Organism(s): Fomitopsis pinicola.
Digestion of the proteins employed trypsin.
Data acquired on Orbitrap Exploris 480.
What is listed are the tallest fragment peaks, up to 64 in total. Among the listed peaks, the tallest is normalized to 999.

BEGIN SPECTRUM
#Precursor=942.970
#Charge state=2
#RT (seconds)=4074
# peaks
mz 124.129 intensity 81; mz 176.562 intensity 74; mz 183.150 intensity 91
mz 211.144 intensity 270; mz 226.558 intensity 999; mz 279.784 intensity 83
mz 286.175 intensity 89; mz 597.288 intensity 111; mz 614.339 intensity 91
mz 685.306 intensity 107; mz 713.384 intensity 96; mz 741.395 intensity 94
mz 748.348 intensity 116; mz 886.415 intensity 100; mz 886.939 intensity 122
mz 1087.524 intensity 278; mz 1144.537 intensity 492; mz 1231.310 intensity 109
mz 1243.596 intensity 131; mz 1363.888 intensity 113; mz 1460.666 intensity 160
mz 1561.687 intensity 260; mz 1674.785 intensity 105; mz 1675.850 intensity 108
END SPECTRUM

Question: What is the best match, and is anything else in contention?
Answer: LPLTGC[Carbamidomethyl]VGPLEGQDC[Carbamidomethyl]IR [0.99]

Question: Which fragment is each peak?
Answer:
- 1144.537: y10
- 1087.524: y9
- 211.144: b2
- 1561.687: y14
- 1460.666: y13
- 1243.596: y11
- 748.348: y6
- 1674.785: y15
- 886.415: y16++
- 741.395: b7
- 183.150: a2

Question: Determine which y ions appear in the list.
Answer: y6, y9, y10, y11, y13, y14, y15 and y16.

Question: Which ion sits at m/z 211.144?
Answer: The peak at m/z 211.144 is the ion b2, which here means the first 2 residues (LP), charge 1+.

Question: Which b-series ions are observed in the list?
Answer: b2 and b7.